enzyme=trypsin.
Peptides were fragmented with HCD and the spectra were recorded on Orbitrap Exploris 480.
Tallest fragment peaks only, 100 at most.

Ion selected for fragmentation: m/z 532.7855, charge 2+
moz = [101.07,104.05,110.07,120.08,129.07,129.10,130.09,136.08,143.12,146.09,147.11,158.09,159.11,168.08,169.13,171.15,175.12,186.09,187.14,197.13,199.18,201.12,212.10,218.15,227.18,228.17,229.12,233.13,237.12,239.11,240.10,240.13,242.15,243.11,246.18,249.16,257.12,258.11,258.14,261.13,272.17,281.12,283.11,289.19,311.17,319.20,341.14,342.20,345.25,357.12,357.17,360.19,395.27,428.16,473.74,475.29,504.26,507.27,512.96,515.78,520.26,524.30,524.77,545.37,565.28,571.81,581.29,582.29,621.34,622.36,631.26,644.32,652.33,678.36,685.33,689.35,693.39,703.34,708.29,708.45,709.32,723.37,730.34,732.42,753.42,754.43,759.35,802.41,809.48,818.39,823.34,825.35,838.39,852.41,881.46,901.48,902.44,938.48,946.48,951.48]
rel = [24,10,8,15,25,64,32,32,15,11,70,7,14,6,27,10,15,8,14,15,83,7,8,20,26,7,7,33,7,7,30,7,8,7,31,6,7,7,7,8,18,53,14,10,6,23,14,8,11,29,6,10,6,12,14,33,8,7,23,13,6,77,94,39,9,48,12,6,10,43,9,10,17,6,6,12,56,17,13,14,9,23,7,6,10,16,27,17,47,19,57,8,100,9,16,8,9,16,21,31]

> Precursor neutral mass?
Result 1063.556 Da; calc: (m/z − 1.00728) × 2.

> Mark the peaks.
y1: 147.11
y2: 218.15
y3: 289.19
y5: 581.29
y6: 652.33
y7: 723.37
y8: 838.39
y9: 951.48
b2: 227.18
b3: 342.20
y1-H2O: 129.10
y1-NH3: 130.09
y2-NH3: 201.12
a2: 199.18
DAA internal: 258.11
Imm-Y: 136.08

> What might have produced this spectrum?
ILDAAYEAAK
P(correct): 0.99
Probably co-isolated: QGGMAFGVTAK (2+), giving b2 186.09, b3 243.11, y3 319.20, y5 475.29, y6 622.36, y7 693.39, y9 881.46, y10 938.48